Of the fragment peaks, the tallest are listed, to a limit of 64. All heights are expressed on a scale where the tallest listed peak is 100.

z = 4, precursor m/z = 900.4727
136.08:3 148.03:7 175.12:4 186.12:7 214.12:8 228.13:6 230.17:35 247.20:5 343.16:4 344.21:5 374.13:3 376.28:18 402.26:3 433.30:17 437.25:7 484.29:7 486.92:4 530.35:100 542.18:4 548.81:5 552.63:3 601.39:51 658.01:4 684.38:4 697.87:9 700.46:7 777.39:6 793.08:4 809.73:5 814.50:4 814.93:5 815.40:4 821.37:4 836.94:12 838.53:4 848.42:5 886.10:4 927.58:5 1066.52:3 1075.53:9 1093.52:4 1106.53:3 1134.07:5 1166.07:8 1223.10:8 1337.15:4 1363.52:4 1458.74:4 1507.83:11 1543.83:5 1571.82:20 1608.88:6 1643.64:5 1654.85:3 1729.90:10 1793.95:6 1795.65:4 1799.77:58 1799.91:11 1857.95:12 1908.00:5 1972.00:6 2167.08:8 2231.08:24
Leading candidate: [TMT6plex]-NHK[TMT6plex]EEM[Oxidation]SQLTGQNSGDVNVEINVAPGK[TMT6plex] - near certain, 99%
Formula: C143[13C]12H255N40[15N]3O52S | Theoretical neutral mass: 3597.8666 Da | Mass error: -1.4 ppm | Backbone bonds with an ion: 21 of 26 | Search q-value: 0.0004 | Source protein: Keratin, type I cytoskeletal 9 (KRT9, P35527) | Taxon: Homo sapiens | Stretches of unproven order: H2-K3, M6-Q8, S14-D16
Peaks accounted for: 376.28: y1, 433.30: y2, 530.35: y3, 601.39: y4, 700.46: y5, 814.50: y6, 927.58: y7, 344.21: b1, 838.53: b3, 484.29: b4++, 548.81: b5++, 1458.74: b8, 486.92: b8+++, 1571.82: b9, 836.94: b10++, 1729.90: b11, 1857.95: b12, 1972.00: b13, 658.01: b13+++, 2231.08: b16, 777.39: b17+++, 815.40: b18+++, 848.42: b19+++, 1507.83: b9-CH4SO, 1608.88: b10-CH4SO, 1654.85: b10-H2O, 1793.95: b12-CH4SO, 1908.00: b13-CH4SO, 2167.08: b16-CH4SO, 1543.83: a9, 186.12: VN-CO internal, 214.12: VN internal, 228.13: IN internal, 343.16: NVE internal, 374.13: NSGD internal, 230.17: tag ion

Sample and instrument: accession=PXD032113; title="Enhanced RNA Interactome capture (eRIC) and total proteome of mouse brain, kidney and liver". Sample: Mus musculus. Sample details: strain: C57BL/6J; genotype: wild type. Proteins were cut into peptides with trypsin. Note that the instrument was Orbitrap Fusion Lumos.